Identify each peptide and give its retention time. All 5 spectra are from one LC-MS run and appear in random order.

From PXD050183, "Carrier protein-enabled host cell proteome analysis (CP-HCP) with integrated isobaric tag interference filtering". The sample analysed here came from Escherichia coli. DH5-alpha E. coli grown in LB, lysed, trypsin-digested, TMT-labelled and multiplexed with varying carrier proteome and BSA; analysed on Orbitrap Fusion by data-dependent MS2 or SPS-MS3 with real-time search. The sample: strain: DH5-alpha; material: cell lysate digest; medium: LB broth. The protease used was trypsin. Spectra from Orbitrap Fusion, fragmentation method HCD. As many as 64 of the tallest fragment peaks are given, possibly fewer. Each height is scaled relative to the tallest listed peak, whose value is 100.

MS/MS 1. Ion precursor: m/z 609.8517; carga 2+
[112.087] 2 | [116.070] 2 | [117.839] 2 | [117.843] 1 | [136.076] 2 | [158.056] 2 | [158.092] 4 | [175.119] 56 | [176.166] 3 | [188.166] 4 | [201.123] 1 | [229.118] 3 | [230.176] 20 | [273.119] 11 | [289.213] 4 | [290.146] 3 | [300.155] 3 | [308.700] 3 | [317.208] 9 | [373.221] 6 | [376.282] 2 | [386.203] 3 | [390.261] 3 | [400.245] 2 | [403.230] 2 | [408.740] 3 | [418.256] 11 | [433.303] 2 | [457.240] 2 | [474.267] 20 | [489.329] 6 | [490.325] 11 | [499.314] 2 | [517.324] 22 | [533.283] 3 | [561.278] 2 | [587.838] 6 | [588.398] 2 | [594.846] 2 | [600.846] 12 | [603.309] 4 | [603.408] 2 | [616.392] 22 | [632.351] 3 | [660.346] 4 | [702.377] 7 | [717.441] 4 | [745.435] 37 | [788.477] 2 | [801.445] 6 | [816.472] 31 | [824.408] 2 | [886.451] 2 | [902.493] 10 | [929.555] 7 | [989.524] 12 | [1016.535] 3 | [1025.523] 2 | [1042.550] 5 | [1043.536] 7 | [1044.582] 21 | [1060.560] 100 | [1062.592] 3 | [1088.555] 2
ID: [+229.1629]-STVVEAIDR
P(correct): 99%
Ion assignments:
| m/z | ion |
|---|---|
| 175.119 | y1 |
| 290.146 | y2 |
| 403.230 | y3 |
| 474.267 | y4 |
| 603.309 | y5 |
| 702.377 | y6 |
| 801.445 | y7 |
| 902.493 | y8 |
| 317.208 | b1 |
| 418.256 | b2 |
| 517.324 | b3 |
| 616.392 | b4 |
| 745.435 | b5 |
| 816.472 | b6 |
| 929.555 | b7 |
| 1044.582 | b8 |
| 158.092 | y1-17 |
| 273.119 | y2-17 |
| 386.203 | y3-17 |
| 457.240 | y4-17 |
| 400.245 | b2-18 |
| 499.314 | b3-18 |
| 390.261 | a2 |
| 489.329 | a3 |
| 717.441 | a5 |
| 788.477 | a6 |
| 600.846 | precursor-18^2 |
| 201.123 | internal TV |
| 229.118 | internal VE |
| 300.155 | internal VEA |
| 112.087 | imm R-17 |
Elution time: 9.8 minutes

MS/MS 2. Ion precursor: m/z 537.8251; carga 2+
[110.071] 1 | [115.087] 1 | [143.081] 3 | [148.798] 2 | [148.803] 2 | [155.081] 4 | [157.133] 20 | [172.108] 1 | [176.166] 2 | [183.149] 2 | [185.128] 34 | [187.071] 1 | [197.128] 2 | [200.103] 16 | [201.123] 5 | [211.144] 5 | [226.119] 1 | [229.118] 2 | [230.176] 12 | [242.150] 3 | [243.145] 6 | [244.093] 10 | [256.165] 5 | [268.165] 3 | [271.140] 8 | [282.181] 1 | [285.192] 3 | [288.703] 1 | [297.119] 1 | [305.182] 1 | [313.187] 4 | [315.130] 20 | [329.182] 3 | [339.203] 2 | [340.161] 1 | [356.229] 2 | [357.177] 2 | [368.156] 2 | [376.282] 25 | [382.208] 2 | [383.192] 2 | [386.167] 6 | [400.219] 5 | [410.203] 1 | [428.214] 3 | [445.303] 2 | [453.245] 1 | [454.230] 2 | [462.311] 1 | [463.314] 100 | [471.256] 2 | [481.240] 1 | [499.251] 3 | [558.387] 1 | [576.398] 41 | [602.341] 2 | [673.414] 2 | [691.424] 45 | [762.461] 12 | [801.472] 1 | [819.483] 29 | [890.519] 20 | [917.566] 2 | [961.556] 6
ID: IAAGADISK[+229.1629]
P(correct): 99%
Ion assignments:
| m/z | ion |
|---|---|
| 376.282 | y1 |
| 463.314 | y2 |
| 576.398 | y3 |
| 691.424 | y4 |
| 762.461 | y5 |
| 819.483 | y6 |
| 890.519 | y7 |
| 961.556 | y8 |
| 185.128 | b2 |
| 256.165 | b3 |
| 313.187 | b4 |
| 499.251 | b6 |
| 445.303 | y2-18 |
| 558.387 | y3-18 |
| 673.414 | y4-18 |
| 801.472 | y6-18 |
| 481.240 | b6-18 |
| 157.133 | a2 |
| 285.192 | a4 |
| 471.256 | a6 |
| 115.087 | internal AA-28 |
| 143.081 | internal AA |
| 187.071 | internal AD |
| 200.103 | internal AAG |
| 201.123 | internal IS |
| 229.118 | internal DI |
| 244.093 | internal GAD |
| 271.140 | internal AAGA |
| 315.130 | internal AGAD |
| 357.177 | internal GADI |
Elution time: 5.4 minutes

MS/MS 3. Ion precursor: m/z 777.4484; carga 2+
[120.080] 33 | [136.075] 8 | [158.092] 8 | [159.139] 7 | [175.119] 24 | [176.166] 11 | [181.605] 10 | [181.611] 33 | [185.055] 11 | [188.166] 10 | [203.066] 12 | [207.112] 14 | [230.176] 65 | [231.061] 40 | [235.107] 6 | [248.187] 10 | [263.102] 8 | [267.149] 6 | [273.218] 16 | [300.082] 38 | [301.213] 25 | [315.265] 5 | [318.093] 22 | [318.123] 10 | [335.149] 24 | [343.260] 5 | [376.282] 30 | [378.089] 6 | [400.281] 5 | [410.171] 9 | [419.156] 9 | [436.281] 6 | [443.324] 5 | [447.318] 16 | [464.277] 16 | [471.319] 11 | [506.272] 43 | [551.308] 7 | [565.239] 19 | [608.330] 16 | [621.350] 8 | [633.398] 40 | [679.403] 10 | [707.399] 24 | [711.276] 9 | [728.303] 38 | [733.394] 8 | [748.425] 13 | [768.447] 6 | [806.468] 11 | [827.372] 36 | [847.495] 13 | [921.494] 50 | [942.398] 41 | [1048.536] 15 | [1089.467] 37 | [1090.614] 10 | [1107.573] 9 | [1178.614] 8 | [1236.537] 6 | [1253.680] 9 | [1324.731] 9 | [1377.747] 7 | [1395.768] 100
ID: [+229.1629]-AYSGVVDWAK[+229.1629]
P(correct): 99%
Ion assignments:
| m/z | ion |
|---|---|
| 376.282 | y1 |
| 447.318 | y2 |
| 633.398 | y3 |
| 748.425 | y4 |
| 847.495 | y5 |
| 1090.614 | y8 |
| 1253.680 | y9 |
| 301.213 | b1 |
| 464.277 | b2 |
| 551.308 | b3 |
| 608.330 | b4 |
| 707.399 | b5 |
| 806.468 | b6 |
| 921.494 | b7 |
| 1107.573 | b8 |
| 1178.614 | b9 |
| 273.218 | a1 |
| 436.281 | a2 |
| 679.403 | a5 |
| 768.447 | precursor-18^2 |
| 136.075 | imm Y |
Elution time: 34.7 minutes

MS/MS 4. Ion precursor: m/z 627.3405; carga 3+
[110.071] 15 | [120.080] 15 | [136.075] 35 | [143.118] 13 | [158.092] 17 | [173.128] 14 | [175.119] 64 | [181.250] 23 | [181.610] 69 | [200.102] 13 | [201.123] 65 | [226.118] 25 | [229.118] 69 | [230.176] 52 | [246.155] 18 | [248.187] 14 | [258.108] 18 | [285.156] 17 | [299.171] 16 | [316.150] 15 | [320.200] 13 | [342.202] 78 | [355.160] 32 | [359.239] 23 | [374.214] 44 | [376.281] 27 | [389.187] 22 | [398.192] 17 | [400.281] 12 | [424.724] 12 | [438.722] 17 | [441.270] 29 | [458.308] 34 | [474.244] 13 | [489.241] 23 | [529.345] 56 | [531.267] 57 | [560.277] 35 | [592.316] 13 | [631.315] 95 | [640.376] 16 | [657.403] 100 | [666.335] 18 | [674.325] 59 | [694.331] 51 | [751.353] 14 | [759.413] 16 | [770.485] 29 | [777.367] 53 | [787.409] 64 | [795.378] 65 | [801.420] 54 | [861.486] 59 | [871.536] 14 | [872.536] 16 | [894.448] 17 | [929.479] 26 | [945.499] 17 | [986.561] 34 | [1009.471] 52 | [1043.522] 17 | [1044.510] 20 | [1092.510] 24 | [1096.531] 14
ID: [+229.1629]-DEGYTVDTIQAVLAR
P(correct): 99%
Ion assignments:
| m/z | ion |
|---|---|
| 175.119 | y1 |
| 246.155 | y2 |
| 359.239 | y3 |
| 458.308 | y4 |
| 529.345 | y5 |
| 657.403 | y6 |
| 770.485 | y7 |
| 871.536 | y8 |
| 986.561 | y9 |
| 474.244 | b2 |
| 531.267 | b3 |
| 694.331 | b4 |
| 795.378 | b5 |
| 894.448 | b6 |
| 1009.471 | b7 |
| 158.092 | y1-17 |
| 640.376 | y6-17 |
| 777.367 | b5-18 |
| 1092.510 | b8-18 |
| 299.171 | internal QAV |
| 316.150 | internal TVD |
| 136.075 | imm Y |
Elution time: 82.6 minutes

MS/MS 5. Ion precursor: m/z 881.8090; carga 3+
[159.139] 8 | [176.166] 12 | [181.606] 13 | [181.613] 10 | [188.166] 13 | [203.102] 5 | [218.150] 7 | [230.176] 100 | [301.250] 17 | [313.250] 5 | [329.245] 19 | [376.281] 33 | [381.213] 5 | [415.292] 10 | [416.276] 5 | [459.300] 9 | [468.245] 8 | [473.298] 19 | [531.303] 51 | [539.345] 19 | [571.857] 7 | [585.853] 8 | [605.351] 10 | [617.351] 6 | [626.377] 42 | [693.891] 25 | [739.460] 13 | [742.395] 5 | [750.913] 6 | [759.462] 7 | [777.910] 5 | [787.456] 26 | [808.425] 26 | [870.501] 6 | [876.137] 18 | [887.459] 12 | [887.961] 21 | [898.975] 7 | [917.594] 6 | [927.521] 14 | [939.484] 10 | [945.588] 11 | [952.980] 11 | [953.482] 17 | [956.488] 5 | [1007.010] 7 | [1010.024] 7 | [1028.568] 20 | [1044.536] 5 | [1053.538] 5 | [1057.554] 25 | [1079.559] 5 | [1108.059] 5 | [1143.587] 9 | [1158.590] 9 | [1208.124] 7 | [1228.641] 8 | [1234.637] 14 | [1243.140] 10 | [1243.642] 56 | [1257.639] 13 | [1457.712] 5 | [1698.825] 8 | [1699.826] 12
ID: [+229.1629]-VSDGK[+229.1629]PQTDNDTGMISYK[+229.1629]
P(correct): 99%
Ion assignments:
| m/z | ion |
|---|---|
| 376.281 | y1 |
| 539.345 | y2 |
| 626.377 | y3 |
| 739.460 | y4 |
| 870.501 | y5 |
| 927.521 | y6 |
| 1028.568 | y7 |
| 1143.587 | y8 |
| 1257.639 | y9 |
| 1698.825 | y13 |
| 329.245 | b1 |
| 416.276 | b2 |
| 531.303 | b3 |
| 945.588 | b5 |
| 473.298 | b5^2 |
| 585.853 | b7^2 |
| 693.891 | b9^2 |
| 750.913 | b10^2 |
| 808.425 | b11^2 |
| 887.459 | b13^2 |
| 952.980 | b14^2 |
| 742.395 | b10-17^2 |
| 1044.536 | b16-17^2 |
| 301.250 | a1 |
| 917.594 | a5 |
| 876.137 | precursor-17^3 |
| 415.292 | internal GK[+229.1629] |
| 617.351 | internal SDGK[+229.1629] |
| 887.961 | b13^2 13C |
| 953.482 | b14^2 13C |
| 1699.826 | y13 13C |
Elution time: 14.2 minutes